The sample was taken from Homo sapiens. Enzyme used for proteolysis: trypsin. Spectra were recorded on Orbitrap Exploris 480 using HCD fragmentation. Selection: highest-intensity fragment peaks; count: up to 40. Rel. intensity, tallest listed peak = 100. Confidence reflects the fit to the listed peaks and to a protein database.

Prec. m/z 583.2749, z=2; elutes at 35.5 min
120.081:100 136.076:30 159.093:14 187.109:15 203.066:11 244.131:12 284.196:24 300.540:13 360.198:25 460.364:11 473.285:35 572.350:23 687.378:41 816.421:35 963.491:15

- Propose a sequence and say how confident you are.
  SDFEDVIGQR, 99%

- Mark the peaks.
  imm. F at 120.081, y6 at 687.378, y4 at 473.285, y7 at 816.421, y3 at 360.198, y5 at 572.350, y8 at 963.491, b2 at 203.066

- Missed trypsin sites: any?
  No missed cleavages.